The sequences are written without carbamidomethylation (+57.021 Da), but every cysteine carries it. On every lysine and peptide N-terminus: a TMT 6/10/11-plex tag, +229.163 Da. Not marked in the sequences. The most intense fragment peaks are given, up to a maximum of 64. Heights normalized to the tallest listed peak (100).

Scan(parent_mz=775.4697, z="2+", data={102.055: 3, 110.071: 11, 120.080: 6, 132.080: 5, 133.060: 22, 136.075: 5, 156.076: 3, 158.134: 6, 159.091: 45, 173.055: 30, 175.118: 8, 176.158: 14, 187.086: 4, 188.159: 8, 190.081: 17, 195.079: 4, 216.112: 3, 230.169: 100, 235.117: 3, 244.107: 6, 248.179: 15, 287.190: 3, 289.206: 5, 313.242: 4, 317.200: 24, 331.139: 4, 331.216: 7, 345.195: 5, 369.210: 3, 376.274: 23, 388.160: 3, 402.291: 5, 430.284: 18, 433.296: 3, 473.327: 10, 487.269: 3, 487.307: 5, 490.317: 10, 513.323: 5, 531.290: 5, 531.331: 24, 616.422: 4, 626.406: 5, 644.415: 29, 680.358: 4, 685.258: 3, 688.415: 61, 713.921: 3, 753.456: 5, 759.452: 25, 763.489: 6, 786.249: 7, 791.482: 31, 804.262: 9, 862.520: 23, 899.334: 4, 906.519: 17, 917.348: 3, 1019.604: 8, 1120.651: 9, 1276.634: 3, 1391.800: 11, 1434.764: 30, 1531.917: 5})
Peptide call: SITLFAPTNK, 99%
Modified residues: only the fixed ones | Theoretical neutral mass: 1548.9281 Da | Mass error: -2.1 ppm | Bonds covered: 8 of 9 | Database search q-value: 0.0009 | From protein: FAS1 domain-containing protein (NEMVEDRAFT_v1g238669, A7RJ38) | Position in protein: 556-565 | Organism: Nematostella vectensis
Peaks accounted for: immonium F (120.080) | intact tag (230.169) | a1 (289.206) | b1 (317.200) | y1 (376.274) | a2 (402.291) | b2 (430.284) | y2 (490.317) | b3-H2O (513.323) | b3 (531.331) | a4 (616.422) | b4-H2O (626.406) | b4 (644.415) | y4 (688.415) | y5 (759.452) | a5 (763.489) | b5 (791.482) | b6 (862.520) | y6 (906.519) | y7 (1019.604) | y8 (1120.651)

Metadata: The sample was prepared from Nematostella vectensis. The sample: material: decellularized mesoglea (extracellular matrix). Enzyme used for proteolysis: trypsin. MS instrument: Q Exactive.